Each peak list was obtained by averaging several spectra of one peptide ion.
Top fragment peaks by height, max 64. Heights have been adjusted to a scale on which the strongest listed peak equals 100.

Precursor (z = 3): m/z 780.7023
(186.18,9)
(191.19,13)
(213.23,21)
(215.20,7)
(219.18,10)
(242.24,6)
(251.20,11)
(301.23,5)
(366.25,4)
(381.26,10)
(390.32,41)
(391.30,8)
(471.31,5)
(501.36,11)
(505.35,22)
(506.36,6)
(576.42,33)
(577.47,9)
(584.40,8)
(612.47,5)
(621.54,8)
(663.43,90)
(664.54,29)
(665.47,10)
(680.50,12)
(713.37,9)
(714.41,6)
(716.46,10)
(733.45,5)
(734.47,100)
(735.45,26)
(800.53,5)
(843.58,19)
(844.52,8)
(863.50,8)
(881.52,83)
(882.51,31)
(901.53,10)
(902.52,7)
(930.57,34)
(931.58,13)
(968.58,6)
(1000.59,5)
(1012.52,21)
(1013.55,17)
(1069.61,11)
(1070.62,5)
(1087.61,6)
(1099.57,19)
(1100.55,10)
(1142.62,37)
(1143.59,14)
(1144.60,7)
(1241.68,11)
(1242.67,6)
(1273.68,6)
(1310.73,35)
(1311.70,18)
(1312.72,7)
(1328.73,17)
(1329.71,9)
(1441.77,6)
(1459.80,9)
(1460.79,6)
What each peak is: b3 at 242.24, y3 at 390.32, y3 isotope at 391.30, y4 at 505.35, y4 isotope at 506.36, y5 at 576.42, y5 isotope at 577.47, b12-H2O^2+ at 612.47, b12^2+ at 621.54, y6 at 663.43, y6 isotope at 664.54, b7 at 680.50, y7-H2O at 716.46, y7 at 734.47, y7 isotope at 735.45, b8 at 843.58, b8 isotope at 844.52, y8-H2O at 863.50, y8 at 881.52, y8 isotope at 882.51, b9 at 930.57, b9 isotope at 931.58, y9 at 1012.52, y9 isotope at 1013.55, y10 at 1099.57, y10 isotope at 1100.55, b12 at 1241.68, b12 isotope at 1242.67, b13-H2O at 1310.73, b13-H2O isotope at 1311.70, b13 at 1328.73, b13 isotope at 1329.71, b14-H2O at 1441.77, b14 at 1459.80, b14 isotope at 1460.79
Potential peptides:
1. GAITSIHYSPDVSMFASADTNR, 0.99
Modifications: none
Monoisotopic mass: 2339.0852 Da
Matched intensity: 75%
Cleavages seen: 12 of 21
Order not shown by the fragments: G1-I3, T4-H7, P10-V12, T20-R22

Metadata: Sample source (organism): Zea mays. The spectra were recorded with HCD fragmentation. Fragments were measured at unit resolution, so match them within 0.5 m/z.